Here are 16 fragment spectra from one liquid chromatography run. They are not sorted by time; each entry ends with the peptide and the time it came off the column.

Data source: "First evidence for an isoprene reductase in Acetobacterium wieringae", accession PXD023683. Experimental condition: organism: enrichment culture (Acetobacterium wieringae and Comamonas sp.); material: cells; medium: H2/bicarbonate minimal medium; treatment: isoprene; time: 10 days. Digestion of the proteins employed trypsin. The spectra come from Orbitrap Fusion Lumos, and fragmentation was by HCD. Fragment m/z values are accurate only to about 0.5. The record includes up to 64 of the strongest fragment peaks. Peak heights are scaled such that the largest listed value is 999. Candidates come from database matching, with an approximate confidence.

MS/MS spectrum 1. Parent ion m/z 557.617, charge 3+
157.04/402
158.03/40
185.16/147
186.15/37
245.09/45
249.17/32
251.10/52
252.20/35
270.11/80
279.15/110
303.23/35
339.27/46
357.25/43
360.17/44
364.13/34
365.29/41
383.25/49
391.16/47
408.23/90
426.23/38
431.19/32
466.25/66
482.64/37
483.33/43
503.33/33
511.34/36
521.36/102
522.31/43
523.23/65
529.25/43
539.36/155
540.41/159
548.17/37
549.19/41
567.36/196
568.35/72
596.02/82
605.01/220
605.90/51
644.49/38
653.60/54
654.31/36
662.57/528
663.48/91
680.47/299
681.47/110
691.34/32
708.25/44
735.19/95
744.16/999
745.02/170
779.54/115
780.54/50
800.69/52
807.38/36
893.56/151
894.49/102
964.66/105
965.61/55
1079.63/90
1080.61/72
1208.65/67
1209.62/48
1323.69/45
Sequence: ALYDEDANVLTYRK (near certain)
Peak identities:
y2 +RK	303.23
y3 +Y	466.25
y4 +T	567.36
y5 +L	680.47
y6 +V	779.54
y7 +N	893.56
y8 +A	964.66
y9 +D	1079.63
y9(2+)	540.41
y10 +E	1208.65
y10(2+)	605.01
y11 +D	1323.69
y11(2+)	662.57
y12(2+) +Y	744.16
y13(2+) +L	800.69
b2 +AL	185.16
y10-H2O(2+)	596.02
a2	157.04
y4 iso1	568.35
y5 iso1	681.47
y6 iso1	780.54
y7 iso1	894.49
y8 iso1	965.61
y9 iso1	1080.61
y10 iso1	1209.62
RT (min): 31.3

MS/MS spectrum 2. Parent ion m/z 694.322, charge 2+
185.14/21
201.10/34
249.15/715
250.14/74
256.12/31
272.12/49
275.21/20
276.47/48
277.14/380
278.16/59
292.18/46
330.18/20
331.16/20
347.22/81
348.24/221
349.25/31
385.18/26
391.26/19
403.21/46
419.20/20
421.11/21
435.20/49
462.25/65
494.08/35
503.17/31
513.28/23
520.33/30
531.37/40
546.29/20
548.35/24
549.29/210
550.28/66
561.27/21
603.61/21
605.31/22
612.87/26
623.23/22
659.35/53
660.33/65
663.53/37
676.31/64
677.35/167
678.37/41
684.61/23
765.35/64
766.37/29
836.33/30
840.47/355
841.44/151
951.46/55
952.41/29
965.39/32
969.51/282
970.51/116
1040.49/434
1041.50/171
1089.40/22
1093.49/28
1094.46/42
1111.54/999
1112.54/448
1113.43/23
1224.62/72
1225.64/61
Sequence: YLAAEYQSDAEK (near certain)
Peak identities:
y3 +AEK	347.22
y4 +D	462.25
y5 +S	549.29
y6 +Q	677.35
y7 +Y	840.47
y8 +E	969.51
y9 +A	1040.49
y10 +A	1111.54
y11(2+) +L	612.87
b2 +YL	277.14
b3 +A	348.24
b4 +A	419.20
b5 +E	548.35
b9	1041.50
y6-H2O	659.35
y6-NH3	660.33
y8-H2O	951.46
y10-H2O	1093.49
a2	249.15
a4	391.26
a5	520.33
y5 iso1	550.28
y6 iso1	678.37
y7 iso1	841.44
y8 iso1	970.51
RT (min): 26.9

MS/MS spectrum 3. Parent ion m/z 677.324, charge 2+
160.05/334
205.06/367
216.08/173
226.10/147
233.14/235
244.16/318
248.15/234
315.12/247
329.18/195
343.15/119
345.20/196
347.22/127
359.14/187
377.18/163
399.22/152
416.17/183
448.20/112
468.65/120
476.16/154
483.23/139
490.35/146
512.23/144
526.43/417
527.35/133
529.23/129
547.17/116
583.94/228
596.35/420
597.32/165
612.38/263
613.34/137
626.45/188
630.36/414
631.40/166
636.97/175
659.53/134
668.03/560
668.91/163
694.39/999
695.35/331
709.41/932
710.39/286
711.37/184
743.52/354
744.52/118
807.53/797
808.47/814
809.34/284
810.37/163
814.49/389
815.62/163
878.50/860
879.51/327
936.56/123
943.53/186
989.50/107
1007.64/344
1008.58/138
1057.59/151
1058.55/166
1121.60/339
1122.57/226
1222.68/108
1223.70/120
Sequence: MTNEALGM(ox)IETK (near certain)
Peak identities:
y2 +TK	248.15
y3 +E	377.18
y4 +I	490.35
y6 +GM(ox)	694.39
y7 +L	807.53
y8 +A	878.50
y9 +E	1007.64
y10 +N	1121.60
y11 +T	1222.68
b2 +MT	233.14
b3 +N	347.22
b4 +E	476.16
b5 +A	547.17
y9-H2O	989.50
b3-H2O	329.18
b5-H2O	529.23
a2	205.06
a4	448.20
prec-H2O(2+)	668.03
y6 iso1	695.35
y8 iso1	879.51
y9 iso1	1008.58
y10 iso1	1122.57
RT (min): 29.4

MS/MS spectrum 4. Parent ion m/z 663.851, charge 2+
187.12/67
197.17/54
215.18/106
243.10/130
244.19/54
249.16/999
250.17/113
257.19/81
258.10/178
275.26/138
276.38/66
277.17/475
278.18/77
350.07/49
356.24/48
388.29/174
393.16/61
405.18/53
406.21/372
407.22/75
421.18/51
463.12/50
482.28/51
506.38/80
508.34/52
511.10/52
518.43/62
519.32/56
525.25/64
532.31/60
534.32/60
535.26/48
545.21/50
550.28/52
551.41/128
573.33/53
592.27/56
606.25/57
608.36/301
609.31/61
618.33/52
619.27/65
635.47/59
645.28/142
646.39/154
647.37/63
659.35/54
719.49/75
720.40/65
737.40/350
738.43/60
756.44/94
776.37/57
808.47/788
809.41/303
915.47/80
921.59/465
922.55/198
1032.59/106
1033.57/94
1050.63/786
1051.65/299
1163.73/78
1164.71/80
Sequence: YLEIAEGYIQK (near certain)
Peak identities:
y2 +QK	275.26
y3 +I	388.29
y4 +Y	551.41
y5 +G	608.36
y6 +E	737.40
y7 +A	808.47
y8 +I	921.59
y9 +E	1050.63
b2 +YL	277.17
b3 +E	406.21
b4 +I	519.32
b7 +AEG	776.37
y2-H2O	257.19
y2-NH3	258.10
y4-NH3	534.32
y9-H2O	1032.59
a2	249.16
b3 iso1	407.22
y5 iso1	609.31
y6 iso1	738.43
y7 iso1	809.41
y8 iso1	922.55
y9 iso1	1051.65
RT (min): 34.2

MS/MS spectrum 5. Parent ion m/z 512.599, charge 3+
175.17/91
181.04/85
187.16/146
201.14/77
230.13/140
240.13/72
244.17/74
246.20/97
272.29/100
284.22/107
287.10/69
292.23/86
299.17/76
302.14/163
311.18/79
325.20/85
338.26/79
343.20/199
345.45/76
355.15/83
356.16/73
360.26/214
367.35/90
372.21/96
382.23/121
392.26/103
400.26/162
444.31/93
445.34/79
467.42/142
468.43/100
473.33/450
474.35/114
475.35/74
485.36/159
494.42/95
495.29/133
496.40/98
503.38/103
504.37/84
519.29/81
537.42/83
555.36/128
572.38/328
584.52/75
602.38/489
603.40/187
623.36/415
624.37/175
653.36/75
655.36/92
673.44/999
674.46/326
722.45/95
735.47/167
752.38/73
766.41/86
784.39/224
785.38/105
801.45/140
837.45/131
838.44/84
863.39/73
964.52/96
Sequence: DKVTQYQAEINAR (near certain)
Peak identities:
y1 +R	175.17
y2 +A	246.20
y3 +N	360.26
y4 +I	473.33
y5 +E	602.38
y6 +A	673.44
y7 +Q	801.45
y8 +Y	964.52
b2 +DK	244.17
b4 +VT	444.31
b5 +Q	572.38
b6 +Y	735.47
b7 +Q	863.39
b3-H2O	325.20
b5-NH3	555.36
b3 or y3-NH3	343.20
y4 iso1	474.35
y5 iso1	603.40
y6 iso1	674.46
RT (min): 27.2

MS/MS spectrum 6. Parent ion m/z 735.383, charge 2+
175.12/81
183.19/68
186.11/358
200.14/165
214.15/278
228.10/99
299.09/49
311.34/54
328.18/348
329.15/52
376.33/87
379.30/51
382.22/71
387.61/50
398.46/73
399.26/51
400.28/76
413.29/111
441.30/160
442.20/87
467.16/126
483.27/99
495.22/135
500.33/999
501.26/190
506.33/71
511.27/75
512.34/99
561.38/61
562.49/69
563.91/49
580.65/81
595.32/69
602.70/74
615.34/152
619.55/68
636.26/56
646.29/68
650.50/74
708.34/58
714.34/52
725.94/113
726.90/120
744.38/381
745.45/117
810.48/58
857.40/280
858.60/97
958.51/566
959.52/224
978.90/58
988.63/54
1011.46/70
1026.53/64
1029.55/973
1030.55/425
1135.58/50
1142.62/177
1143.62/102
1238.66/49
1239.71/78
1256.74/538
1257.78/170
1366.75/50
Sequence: NVNIATIEDPVER (near certain)
Peak identities:
y1 +R	175.12
y4 +PVE	500.33
y5 +D	615.34
y6 +E	744.38
y7 +I	857.40
y8 +T	958.51
y9 +A	1029.55
y10 +I	1142.62
y11 +N	1256.74
b2 +NV	214.15
b3 +N	328.18
b4 +I	441.30
b5 +A	512.34
y4-NH3	483.27
y9-H2O	1011.46
y9-H2O(2+)	506.33
y11-H2O	1238.66
y11-NH3	1239.71
b5-NH3	495.22
b6-H2O	595.32
b7-H2O	708.34
a2	186.11
a4	413.29
y4 iso1	501.26
y6 iso1	745.45
y8 iso1	959.52
y9 iso1	1030.55
y10 iso1	1143.62
y11 iso1	1257.78
RT (min): 33.3

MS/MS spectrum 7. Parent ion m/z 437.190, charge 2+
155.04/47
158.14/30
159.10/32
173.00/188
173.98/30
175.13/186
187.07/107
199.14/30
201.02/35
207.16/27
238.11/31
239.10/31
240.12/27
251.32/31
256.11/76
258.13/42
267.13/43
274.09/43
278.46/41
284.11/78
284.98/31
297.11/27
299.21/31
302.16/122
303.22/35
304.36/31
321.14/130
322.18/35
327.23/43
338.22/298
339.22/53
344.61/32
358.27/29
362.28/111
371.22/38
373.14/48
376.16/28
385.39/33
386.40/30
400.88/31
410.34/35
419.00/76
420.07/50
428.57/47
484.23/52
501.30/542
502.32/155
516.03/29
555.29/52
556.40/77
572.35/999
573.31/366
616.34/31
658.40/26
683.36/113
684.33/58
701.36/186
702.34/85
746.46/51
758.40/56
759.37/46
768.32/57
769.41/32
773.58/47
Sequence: DGEAYYR (near certain)
Peak identities:
y1 +R	175.13
y2 +Y	338.22
y3 +Y	501.30
y4 +A	572.35
y5 +E	701.36
y6 +G	758.40
b2 +DG	173.00
b3 +E	302.16
b4 +A	373.14
y1-NH3	158.14
y2-NH3	321.14
y3-NH3	484.23
y4-NH3	555.29
y5-H2O	683.36
b2-H2O	155.04
b3-H2O	284.11
a3	274.09
y3 iso1	502.32
y4 iso1	573.31
y5 iso1	702.34
RT (min): 24.3

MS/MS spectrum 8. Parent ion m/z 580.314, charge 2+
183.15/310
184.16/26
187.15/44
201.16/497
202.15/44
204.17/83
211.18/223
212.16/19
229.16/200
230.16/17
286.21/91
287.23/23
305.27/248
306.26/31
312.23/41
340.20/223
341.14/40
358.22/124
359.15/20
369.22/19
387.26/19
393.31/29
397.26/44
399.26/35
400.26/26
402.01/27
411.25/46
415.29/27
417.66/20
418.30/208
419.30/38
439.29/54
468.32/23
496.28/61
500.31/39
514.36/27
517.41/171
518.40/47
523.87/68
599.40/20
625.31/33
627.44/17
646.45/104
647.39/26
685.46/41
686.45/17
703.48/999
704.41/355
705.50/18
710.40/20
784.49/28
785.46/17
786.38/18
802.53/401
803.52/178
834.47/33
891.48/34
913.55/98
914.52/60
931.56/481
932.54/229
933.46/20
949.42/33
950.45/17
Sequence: EVEVGEVLTGK (near certain)
Peak identities:
y2 +GK	204.17
y3 +T	305.27
y4 +L	418.30
y5 +V	517.41
y6 +E	646.45
y7 +G	703.48
y8 +V	802.53
y9 +E	931.56
b2 +EV	229.16
b3 +E	358.22
b5 +VG	514.36
y2-NH3	187.15
y5-NH3	500.31
y7-H2O	685.46
y8-H2O	784.49
y9-H2O	913.55
b2-H2O	211.18
b3-H2O	340.20
b4-H2O	439.29
b5-H2O	496.28
b6-H2O	625.31
a2	201.16
b3 iso1	359.15
y4 iso1	419.30
y5 iso1	518.40
y6 iso1	647.39
y7 iso1	704.41
y8 iso1	803.52
y9 iso1	932.54
RT (min): 32.3

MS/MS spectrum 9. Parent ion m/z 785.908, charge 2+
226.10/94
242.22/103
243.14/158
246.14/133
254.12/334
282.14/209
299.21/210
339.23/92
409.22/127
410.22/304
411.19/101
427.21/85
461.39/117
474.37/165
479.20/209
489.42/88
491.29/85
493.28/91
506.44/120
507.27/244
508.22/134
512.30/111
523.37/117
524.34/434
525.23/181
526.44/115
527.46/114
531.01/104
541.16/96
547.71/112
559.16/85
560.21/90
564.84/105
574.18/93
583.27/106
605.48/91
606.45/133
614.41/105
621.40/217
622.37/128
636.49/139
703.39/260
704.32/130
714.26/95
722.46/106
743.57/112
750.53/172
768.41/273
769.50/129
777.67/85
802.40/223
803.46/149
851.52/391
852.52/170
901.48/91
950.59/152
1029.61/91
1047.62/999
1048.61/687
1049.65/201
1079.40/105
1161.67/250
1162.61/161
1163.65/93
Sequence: (pyro)-QGIQNPVTEFEVVK (near certain)
Peak identities:
y2 +VK	246.14
y4 +EV	474.37
y6 +EF	750.53
y7 +T	851.52
y8 +V	950.59
y9 +P	1047.62
y10 +N	1161.67
b3 +(pyro)-QGI	282.14
b4 +Q	410.22
b5 +N	524.34
y9-H2O	1029.61
b5-NH3	507.27
b7-NH3	703.39
a3	254.12
b6 or y5	621.40
b4 iso1	411.19
b5 iso1	525.23
b7-NH3 iso1	704.32
y7 iso1	852.52
y9 iso1	1048.61
y10 iso1	1162.61
RT (min): 39.9

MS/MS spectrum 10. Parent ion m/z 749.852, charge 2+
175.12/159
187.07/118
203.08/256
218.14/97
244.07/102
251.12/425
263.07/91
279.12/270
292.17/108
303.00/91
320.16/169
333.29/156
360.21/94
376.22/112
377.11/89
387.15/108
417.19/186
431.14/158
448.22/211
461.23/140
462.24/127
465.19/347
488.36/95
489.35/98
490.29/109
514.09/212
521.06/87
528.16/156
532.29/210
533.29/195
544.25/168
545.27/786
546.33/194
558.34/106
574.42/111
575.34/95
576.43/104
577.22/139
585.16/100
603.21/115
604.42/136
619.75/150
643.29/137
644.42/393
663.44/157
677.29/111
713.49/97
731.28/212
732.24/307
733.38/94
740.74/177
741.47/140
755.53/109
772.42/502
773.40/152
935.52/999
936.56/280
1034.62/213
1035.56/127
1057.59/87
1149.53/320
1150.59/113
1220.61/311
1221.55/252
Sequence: FMADVYQVPASDR (near certain)
Peak identities:
y1 +R	175.12
y4 +ASD	448.22
y5 +P	545.27
y6 +V	644.42
y7 +Q	772.42
y8 +Y	935.52
y9 +V	1034.62
y10 +D	1149.53
y11 +A	1220.61
b2 +FM	279.12
b4 +AD	465.19
y3-NH3	360.21
a2	251.12
prec-H2O(2+)	740.74
y7 iso1	773.40
y8 iso1	936.56
y9 iso1	1035.56
y10 iso1	1150.59
y11 iso1	1221.55
RT (min): 32.6

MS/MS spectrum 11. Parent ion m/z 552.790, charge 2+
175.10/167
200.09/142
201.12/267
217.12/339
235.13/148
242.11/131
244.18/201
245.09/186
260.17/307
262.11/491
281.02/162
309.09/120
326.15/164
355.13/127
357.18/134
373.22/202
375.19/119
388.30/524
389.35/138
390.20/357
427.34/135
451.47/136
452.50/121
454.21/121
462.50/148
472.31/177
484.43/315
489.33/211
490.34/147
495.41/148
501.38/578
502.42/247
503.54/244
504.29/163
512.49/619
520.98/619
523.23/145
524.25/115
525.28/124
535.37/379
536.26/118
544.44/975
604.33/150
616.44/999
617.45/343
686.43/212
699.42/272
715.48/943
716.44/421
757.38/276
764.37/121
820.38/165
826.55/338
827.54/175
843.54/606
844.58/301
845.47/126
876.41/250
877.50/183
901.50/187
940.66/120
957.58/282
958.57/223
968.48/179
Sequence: M(ox)NQVDIGAIK (near certain)
Peak identities:
y2 +IK	260.17
y4 +GA	388.30
y5 +I	501.38
y6 +D	616.44
y7 +V	715.48
y8 +Q	843.54
y9 +N	957.58
b2 +M(ox)N	262.11
b3 +Q	390.20
b4 +V	489.33
b5 +D	604.33
b2-H2O	244.18
b3-NH3	373.22
b4-NH3	472.31
b6-H2O	699.42
b7-NH3	757.38
y4 iso1	389.35
y5 iso1	502.42
y6 iso1	617.45
y7 iso1	716.44
y8 iso1	844.58
RT (min): 29.4

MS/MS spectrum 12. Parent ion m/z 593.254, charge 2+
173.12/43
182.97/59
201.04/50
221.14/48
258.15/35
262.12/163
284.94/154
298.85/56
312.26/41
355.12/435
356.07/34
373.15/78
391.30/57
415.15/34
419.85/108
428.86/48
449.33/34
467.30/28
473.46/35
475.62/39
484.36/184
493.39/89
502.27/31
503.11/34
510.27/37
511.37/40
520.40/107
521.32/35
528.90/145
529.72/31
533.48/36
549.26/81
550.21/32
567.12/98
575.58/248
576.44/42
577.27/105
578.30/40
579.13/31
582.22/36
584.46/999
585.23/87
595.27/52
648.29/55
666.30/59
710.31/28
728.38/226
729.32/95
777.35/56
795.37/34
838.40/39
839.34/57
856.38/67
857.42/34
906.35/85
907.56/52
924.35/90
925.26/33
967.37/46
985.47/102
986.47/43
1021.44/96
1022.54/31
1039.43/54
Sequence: EAEQHAEEDK (near certain)
Peak identities:
y2 +DK	262.12
y3 +E	391.30
y6 +HAE	728.38
y7 +Q	856.38
y7(2+)	428.86
y8 +E	985.47
y8(2+)	493.39
y9(2+) +A	528.90
b2 +EA	201.04
b5 +EQH	595.27
b6 +A	666.30
b7 +E	795.37
b8 +E	924.35
y3-H2O	373.15
y4-H2O	502.27
y6-H2O	710.31
y7-H2O	838.40
y7-NH3	839.34
y7-H2O(2+)	419.85
y8-H2O	967.37
y8-H2O(2+)	484.36
b3-H2O	312.26
b5-H2O	577.27
b6-H2O	648.29
b7-H2O	777.35
b8-H2O	906.35
b9-H2O	1021.44
a2	173.12
prec-H2O(2+)	584.46
y6 iso1	729.32
y7 iso1	857.42
b8 iso1	925.26
y8 iso1	986.47
b9-H2O iso1	1022.54
RT (min): 17.8

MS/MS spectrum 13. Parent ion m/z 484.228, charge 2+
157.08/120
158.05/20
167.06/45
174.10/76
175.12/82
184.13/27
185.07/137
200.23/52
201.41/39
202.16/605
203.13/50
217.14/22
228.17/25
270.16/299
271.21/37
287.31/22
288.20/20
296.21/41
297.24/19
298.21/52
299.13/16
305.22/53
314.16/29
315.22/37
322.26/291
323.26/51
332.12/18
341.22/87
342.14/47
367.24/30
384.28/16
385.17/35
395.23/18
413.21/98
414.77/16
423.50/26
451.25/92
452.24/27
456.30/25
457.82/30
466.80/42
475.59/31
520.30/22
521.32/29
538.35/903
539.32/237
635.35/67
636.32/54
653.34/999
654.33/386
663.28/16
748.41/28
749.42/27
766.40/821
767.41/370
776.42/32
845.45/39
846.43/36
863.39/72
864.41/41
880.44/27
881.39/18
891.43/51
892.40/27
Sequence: SNLDSEFR (near certain)
Peak identities:
y1 +R	175.12
y2 +F	322.26
y3 +E	451.25
y4 +S	538.35
y5 +D	653.34
y6 +L	766.40
y7 +N	880.44
b2 +SN	202.16
b3 +L	315.22
y1-H2O	157.08
y2-NH3	305.22
y4-H2O	520.30
y4-NH3	521.32
y5-H2O	635.35
y6-H2O	748.41
y7-NH3	863.39
b2-H2O	184.13
b2-NH3	185.07
b3-NH3	298.21
b4-NH3	413.21
b7-NH3	776.42
a2	174.10
a3	287.31
y3 iso1	452.24
y4 iso1	539.32
y5 iso1	654.33
y6 iso1	767.41
y7-NH3 iso1	864.41
y7 iso1	881.39
RT (min): 28.0

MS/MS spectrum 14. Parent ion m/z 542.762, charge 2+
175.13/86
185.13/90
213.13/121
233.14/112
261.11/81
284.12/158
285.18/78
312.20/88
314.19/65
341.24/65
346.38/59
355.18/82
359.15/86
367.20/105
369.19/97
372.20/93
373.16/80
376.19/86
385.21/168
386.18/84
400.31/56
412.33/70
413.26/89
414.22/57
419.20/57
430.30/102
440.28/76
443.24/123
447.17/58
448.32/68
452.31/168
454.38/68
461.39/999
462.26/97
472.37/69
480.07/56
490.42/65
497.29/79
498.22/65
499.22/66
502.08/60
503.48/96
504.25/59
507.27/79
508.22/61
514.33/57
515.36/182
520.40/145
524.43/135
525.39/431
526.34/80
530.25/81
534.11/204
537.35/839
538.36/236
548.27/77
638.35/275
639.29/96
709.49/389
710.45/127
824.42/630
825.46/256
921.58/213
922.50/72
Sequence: YPDATPAGHR (near certain)
Peak identities:
y1 +R	175.13
y2 +H	312.20
y3 +G	369.19
y4 +A	440.28
y5 +P	537.35
y6 +T	638.35
y7 +A	709.49
y7(2+)	355.18
y8 +D	824.42
y9 +P	921.58
y9(2+)	461.39
b2 +YP	261.11
b3 +D	376.19
b4 +A	447.17
b5 +T	548.27
b5-H2O	530.25
a2	233.14
a4	419.20
y5 iso1	538.36
y6 iso1	639.29
y7 iso1	710.45
y8 iso1	825.46
y9 iso1	922.50
RT (min): 22.3

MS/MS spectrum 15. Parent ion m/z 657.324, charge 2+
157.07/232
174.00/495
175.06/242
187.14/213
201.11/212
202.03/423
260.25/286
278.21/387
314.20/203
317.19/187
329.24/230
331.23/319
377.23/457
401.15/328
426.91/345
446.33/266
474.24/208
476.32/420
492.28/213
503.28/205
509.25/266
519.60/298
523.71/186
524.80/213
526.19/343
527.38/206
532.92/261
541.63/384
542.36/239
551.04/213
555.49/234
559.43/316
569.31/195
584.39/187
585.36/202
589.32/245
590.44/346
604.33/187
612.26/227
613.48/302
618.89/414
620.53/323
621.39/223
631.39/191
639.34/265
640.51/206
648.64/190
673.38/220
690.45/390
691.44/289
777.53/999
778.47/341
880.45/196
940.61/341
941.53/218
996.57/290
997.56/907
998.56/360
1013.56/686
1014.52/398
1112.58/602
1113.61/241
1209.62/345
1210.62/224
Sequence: NSDGYSTIVVMK (near certain)
Peak identities:
y2 +MK	278.21
y3 +V	377.23
y4 +V	476.32
y5 +I	589.32
y6 +T	690.45
y7 +S	777.53
y8 +Y	940.61
y9 +G	997.56
y10 +D	1112.58
b2 +NS	202.03
b3 +D	317.19
y2-H2O	260.25
y6-NH3	673.38
a2	174.00
a5	509.25
prec-H2O(2+)	648.64
y7 iso1	778.47
y8 iso1	941.53
y9 iso1	998.56
y10 iso1	1113.61
RT (min): 32.0

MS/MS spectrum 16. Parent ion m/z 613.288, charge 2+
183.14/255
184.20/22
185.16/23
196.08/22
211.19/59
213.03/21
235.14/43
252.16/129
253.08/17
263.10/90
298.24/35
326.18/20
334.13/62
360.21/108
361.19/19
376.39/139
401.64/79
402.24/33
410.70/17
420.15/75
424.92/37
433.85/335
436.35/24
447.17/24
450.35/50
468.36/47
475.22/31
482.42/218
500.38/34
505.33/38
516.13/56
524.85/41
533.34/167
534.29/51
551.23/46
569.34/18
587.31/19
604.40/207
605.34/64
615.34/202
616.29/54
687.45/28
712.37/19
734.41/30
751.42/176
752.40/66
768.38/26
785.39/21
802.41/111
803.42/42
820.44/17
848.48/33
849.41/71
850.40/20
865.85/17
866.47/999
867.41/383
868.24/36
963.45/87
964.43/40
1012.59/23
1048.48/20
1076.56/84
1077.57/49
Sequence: NHPALAM(ox)DPIM (near certain)
Peak identities:
y2 +IM	263.10
y3 +P	360.21
y4 +D	475.22
b2 +NH	252.16
b4 +PA	420.15
b5 +L	533.34
b7 +AM(ox)	751.42
b7(2+)	376.39
b8 +D	866.47
b8(2+)	433.85
b9 +P	963.45
b9(2+)	482.42
b10 +I	1076.56
b2-NH3	235.14
b4-H2O	402.24
b6-NH3	587.31
b7-NH3	734.41
b8-H2O	848.48
b8-NH3	849.41
a5	505.33
y3 iso1	361.19
b5 iso1	534.29
b7 iso1	752.40
b8-NH3 iso1	850.40
b8 iso1	867.41
b9 iso1	964.43
b10 iso1	1077.57
RT (min): 32.0